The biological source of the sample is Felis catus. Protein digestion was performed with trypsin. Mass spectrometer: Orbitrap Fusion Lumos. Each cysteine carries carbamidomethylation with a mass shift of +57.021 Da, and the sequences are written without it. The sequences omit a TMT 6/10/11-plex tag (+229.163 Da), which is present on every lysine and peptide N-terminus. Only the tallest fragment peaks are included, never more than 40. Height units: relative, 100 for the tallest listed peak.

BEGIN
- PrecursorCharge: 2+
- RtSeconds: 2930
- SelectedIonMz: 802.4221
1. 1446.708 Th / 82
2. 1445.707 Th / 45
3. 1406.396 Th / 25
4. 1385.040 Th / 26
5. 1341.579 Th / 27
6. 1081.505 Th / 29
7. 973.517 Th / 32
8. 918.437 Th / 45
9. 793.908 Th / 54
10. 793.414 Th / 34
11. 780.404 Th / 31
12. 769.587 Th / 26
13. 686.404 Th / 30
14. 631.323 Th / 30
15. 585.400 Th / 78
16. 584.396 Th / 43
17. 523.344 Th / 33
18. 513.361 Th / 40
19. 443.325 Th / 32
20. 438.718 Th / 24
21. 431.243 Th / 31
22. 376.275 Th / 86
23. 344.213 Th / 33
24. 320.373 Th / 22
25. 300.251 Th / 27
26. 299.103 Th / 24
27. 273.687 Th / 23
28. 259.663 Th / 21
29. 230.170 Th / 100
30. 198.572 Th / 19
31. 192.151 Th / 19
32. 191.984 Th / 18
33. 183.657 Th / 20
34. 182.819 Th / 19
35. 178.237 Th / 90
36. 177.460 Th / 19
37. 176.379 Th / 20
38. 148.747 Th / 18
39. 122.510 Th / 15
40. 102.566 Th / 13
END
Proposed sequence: NSAEGTEYFK
Certainty: almost certain, 99%
Competing matches: n/a
Modifications: only the fixed ones | Elemental formula: C66[13C]8H112N14[15N]2O23 | Monoisotopic mass: 1602.8295 Da | Precursor mass error: +0.1 ppm | Cleavages seen: 6 of 9 | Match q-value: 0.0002 | Precursor neutral mass: 1602.830 Da | Residues whose order the peaks leave open: A3-E4, G5-E7
Fragment ions: 230.170 [cleaved tag]; 344.213 [b_1]; 376.275 [y_1]; 431.243 [b_2]; 523.344 [y_2]; 631.323 [b_4]; 686.404 [y_3]; 793.414 [prec-H2O++]; 793.908 [prec-NH3++]; 918.437 [b_7]; 973.517 [y_6]; 1081.505 [b_8]